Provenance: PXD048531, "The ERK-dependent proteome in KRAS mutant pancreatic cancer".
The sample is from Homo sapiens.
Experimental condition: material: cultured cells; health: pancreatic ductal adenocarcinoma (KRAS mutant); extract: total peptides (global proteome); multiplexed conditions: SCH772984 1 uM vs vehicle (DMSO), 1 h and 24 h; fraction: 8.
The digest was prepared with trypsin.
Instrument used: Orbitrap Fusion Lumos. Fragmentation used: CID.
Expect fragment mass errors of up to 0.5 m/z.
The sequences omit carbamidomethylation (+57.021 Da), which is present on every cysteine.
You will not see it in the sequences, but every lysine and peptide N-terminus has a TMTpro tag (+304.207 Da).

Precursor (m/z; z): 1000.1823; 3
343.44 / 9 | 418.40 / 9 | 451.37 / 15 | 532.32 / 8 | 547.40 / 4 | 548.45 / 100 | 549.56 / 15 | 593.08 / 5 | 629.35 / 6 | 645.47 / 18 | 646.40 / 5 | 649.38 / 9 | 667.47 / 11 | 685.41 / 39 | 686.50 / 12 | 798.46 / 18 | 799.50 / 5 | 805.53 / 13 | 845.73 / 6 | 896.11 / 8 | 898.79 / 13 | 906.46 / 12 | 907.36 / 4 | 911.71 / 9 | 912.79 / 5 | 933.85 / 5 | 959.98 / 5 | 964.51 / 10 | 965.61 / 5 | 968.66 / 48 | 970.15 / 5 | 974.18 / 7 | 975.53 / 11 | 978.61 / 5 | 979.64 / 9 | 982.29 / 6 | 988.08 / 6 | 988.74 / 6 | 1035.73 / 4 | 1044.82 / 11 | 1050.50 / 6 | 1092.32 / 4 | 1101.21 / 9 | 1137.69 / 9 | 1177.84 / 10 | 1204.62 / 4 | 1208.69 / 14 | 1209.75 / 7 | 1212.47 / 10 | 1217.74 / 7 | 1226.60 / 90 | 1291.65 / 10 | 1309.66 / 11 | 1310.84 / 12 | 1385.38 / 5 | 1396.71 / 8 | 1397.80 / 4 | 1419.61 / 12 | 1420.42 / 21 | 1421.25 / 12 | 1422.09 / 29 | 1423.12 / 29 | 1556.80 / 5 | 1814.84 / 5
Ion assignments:
451.37 y(1) +K
548.45 y(2) +P
685.41 y(3) +H
343.44 y(3)^2+
798.46 y(4) +I
911.71 y(5) +L
593.08 y(7)^2+ +CL
845.73 y(11)^2+
896.11 y(12)^2+ +T
1177.84 y(18)^2+
418.40 b(1) +L
532.32 b(2) +N
645.47 b(3) +I
805.53 b(4) +C
906.46 b(5) +T
1050.50 b(7) +SG
1137.69 b(8) +S
1208.69 b(9) +A
1309.66 b(10) +T
1396.71 b(11) +S
1556.80 b(12) +C
1814.84 b(14) +EE
988.08 b(15)^2+ +C
1044.82 b(16)^2+ +L
1101.21 b(17)^2+ +L
667.47 y(3)-H2O
1035.73 b(16)-H2O^2+
549.56 y(2) isotope
686.50 y(3) isotope
799.50 y(4) isotope
907.36 b(5) isotope
912.79 y(5) isotope
1209.75 b(9) isotope
1310.84 b(10) isotope
1397.80 b(11) isotope
What it could be: {"LNICTSGSATSCEECLLIHPK": 0.99}
Modifications: only the fixed ones; Error: +1.1 ppm; Cleavages seen: 18 of 20; Source protein: Integrin beta-5 (ITGB5, P18084); Residues: 25-45; Stretches of unproven order: S6-G7